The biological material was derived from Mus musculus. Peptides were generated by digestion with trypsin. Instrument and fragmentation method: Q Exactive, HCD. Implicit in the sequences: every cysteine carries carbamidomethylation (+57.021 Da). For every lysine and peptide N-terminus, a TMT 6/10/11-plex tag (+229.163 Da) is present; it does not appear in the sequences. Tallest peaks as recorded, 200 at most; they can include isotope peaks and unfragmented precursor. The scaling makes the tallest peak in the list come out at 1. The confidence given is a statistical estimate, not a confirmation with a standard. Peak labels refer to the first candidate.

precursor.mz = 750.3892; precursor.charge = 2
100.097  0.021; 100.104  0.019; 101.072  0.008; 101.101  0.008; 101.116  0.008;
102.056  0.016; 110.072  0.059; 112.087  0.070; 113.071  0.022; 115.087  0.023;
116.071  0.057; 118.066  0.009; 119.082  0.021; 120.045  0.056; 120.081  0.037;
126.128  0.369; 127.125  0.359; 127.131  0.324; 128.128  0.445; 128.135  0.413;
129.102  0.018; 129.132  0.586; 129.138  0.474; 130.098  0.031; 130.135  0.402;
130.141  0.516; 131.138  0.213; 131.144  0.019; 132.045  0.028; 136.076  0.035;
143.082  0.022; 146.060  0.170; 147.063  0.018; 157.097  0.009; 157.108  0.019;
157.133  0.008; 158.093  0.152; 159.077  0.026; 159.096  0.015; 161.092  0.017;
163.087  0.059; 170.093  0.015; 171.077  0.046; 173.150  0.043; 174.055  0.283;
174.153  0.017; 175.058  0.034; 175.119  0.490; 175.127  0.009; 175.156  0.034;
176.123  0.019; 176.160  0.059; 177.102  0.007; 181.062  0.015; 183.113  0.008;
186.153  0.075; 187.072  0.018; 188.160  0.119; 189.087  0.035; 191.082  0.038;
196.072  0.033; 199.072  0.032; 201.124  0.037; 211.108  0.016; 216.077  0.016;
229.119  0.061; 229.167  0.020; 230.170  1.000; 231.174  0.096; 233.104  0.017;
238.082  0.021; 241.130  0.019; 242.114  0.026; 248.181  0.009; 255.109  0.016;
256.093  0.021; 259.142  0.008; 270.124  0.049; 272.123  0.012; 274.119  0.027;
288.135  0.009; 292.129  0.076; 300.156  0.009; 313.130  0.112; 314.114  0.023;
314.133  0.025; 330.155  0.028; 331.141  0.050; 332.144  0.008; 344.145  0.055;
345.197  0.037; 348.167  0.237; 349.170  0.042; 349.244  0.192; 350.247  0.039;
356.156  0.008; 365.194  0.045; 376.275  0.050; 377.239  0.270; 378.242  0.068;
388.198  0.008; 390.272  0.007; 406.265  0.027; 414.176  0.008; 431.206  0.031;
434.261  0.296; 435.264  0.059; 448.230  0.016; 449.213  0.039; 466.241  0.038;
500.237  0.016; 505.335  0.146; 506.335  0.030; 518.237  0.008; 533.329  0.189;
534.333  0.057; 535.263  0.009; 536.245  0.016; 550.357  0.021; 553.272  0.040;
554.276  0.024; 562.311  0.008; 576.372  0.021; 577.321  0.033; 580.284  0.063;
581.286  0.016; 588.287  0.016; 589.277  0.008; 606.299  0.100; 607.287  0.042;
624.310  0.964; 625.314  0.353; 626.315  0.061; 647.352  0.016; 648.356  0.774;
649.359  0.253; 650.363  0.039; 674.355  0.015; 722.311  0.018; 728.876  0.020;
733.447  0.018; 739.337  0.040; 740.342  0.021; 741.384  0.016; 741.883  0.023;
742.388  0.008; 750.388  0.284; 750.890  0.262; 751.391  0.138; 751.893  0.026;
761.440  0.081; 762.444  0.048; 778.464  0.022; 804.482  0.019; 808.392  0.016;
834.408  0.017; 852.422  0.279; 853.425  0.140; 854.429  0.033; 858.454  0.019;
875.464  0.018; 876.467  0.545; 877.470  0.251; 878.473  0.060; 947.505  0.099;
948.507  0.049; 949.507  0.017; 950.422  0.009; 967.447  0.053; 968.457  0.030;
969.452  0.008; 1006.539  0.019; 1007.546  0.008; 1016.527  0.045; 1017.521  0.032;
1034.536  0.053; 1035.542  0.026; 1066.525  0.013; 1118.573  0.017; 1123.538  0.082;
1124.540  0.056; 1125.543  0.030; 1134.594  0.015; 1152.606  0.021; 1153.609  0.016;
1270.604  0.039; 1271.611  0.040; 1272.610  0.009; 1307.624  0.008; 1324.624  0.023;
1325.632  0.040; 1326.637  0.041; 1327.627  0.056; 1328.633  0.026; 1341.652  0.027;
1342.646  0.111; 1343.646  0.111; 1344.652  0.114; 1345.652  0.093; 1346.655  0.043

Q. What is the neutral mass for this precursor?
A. The calculation (m/z − 1.00728) × 2 returns 1498.764 Da.

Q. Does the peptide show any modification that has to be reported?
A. Yes, specifically oxidation to kynurenine on W10.

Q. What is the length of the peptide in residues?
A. Peptide length = 11 residues.

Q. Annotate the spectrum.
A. 175.119 [y1] | 365.194 [y2] | 466.241 [y3] | 553.272 [y4] | 624.310 [y5] | 739.337 [y6] | 852.422 [y7] | 967.447 [y8] | 1066.525 [y9] | 1123.538 [y10] | 377.239 [b1] | 434.261 [b2] | 533.329 [b3] | 648.356 [b4] | 761.440 [b5] | 876.467 [b6] | 947.505 [b7] | 1034.536 [b8] | 157.108 [y1-18] | 158.093 [y1-17] | 348.167 [y2-17] | 448.230 [y3-18] | 449.213 [y3-17] | 535.263 [y4-18] | 536.245 [y4-17] | 606.299 [y5-18] | 607.287 [y5-17] | 722.311 [y6-17] | 834.408 [y7-18] | 950.422 [y8-17] | 858.454 [b6-18] | 1016.527 [b8-18] | 349.244 [a1] | 406.265 [a2] | 505.335 [a3] | 733.447 [a5] | 1006.539 [a8] | 741.384 [parent-18(2+)] | 750.388 [parent(2+)] | 129.102 [int. GV-28] | 157.097 [int. GV] | 159.077 [int. AS] | 161.092 [int. ST-28] | 171.077 [int. ST-18] | 187.072 [int. DA] | 189.087 [int. ST] | 201.124 [int. DL-28] | 229.119 [int. DL] | 272.123 [int. GVD] | 274.119 [int. TW[Trp->Kynurenin]-18] | 292.129 [int. TW[Trp->Kynurenin]] | 300.156 [int. LDA] | 344.145 [int. DLD] | 112.087 [immonium R-17] | 120.081 [immonium F] | 230.170 [whole tag] | 126.128 [reporter ion] | 127.125 [reporter ion] | 127.131 [reporter ion] | 128.128 [reporter ion] | 128.135 [reporter ion] | 129.132 [reporter ion] | 129.138 [reporter ion] | 130.135 [reporter ion] | 130.141 [reporter ion] | 131.138 [reporter ion] | 131.144 [reporter ion] | 159.096 [y1-17 iso1] | 176.123 [y1 iso1] | 231.174 [whole tag iso1] | 349.170 [y2-17 iso1] | 350.247 [a1 iso1] | 378.242 [b1 iso1] | 435.264 [b2 iso1] | 506.335 [a3 iso1] | 534.333 [b3 iso1] | 554.276 [y4 iso1] | 625.314 [y5 iso1] | 626.315 [y5 iso2] | 649.359 [b4 iso1] | 650.363 [b4 iso2] | 740.342 [y6 iso1] | 741.883 [parent-18(2+) iso1] | 742.388 [parent-18(2+) iso2] | 750.890 [parent(2+) iso1] | 751.391 [parent(2+) iso2] | 751.893 [parent(2+) iso3] | 762.444 [b5 iso1] | 853.425 [y7 iso1] | 854.429 [y7 iso2] | 877.470 [b6 iso1] | 878.473 [b6 iso2] | 948.507 [b7 iso1] | 949.507 [b7 iso2] | 968.457 [y8 iso1] | 969.452 [y8 iso2] | 1007.546 [a8 iso1] | 1035.542 [b8 iso1] | 1124.540 [y10 iso1] | 1125.543 [y10 iso2]

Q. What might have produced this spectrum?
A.
#1 FGVDLDASTW[Trp->Kynurenin]R - 90%

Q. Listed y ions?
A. y1, y2, y3, y4, y5, y6, y7, y8, y9 and y10.

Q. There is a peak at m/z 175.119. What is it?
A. That peak, m/z 175.119, is y1: the last residue (R), charge 1+.

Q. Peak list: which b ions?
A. b1, b2, b3, b4, b5, b6, b7 and b8.

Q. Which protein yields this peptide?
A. Trifunctional purine biosynthetic protein adenosine-3 (Gart, Q64737), residues 698 to 708.